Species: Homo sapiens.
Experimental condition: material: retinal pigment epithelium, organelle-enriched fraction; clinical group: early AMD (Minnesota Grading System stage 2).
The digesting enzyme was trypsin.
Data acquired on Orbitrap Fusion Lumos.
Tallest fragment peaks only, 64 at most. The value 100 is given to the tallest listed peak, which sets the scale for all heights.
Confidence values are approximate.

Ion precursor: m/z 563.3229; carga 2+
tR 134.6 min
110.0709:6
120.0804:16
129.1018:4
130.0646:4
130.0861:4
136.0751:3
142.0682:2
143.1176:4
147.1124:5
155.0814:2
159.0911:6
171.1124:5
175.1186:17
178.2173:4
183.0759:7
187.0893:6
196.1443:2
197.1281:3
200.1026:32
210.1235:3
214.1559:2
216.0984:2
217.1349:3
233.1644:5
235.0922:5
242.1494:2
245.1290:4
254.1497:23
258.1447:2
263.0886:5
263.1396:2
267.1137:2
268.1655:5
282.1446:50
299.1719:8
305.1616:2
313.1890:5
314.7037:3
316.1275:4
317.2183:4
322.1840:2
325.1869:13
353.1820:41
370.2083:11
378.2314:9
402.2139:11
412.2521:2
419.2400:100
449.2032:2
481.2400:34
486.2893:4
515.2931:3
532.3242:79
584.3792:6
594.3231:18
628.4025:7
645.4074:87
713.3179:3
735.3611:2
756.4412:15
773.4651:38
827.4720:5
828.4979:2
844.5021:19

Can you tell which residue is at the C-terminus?
R (arginine).

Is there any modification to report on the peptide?
Yes, the following: cyclisation to pyroglutamate on the N-terminus.

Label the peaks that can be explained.
  120.0804 immonium F
  143.1176 internal-AV-CO
  155.0814 a2
  171.1124 internal-AV
  175.1186 y1
  183.0759 b2
  200.1026 internal-AQ
  214.1559 internal-QI-CO
  217.1349 internal-PF-CO
  242.1494 internal-QI
  245.1290 internal-PF
  254.1497 a3
  282.1446 b3
  299.1719 internal-VAQ
  305.1616 y2-NH3
  313.1890 internal-AQI
  322.1840 y2
  325.1869 a4
  353.1820 b4
  370.2083 internal-AVAQ
  402.2139 y3-NH3
  412.2521 internal-VAQI
  419.2400 y3
  481.2400 b5
  515.2931 y4-NH3
  532.3242 y4
  594.3231 b6
  645.4074 y5
  756.4412 y6-NH3
  773.4651 y6
  827.4720 y7-NH3
  844.5021 y7

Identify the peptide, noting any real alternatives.
[Gln->pyro-Glu]-QAVAQILPFR (confident, 99%)

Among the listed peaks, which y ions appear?
y1, y2, y3, y4, y5, y6 and y7.

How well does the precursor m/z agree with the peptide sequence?
The calculated m/z equals 563.3244; accordingly, the error equals -2.6 ppm.

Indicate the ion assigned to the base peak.
The m/z 419.2400 peak is y3, meaning the last 3 residues (PFR), charge 1+.

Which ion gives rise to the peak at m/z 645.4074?
For m/z 645.4074, the assignment is y5: the last 5 residues (ILPFR), charge 1+.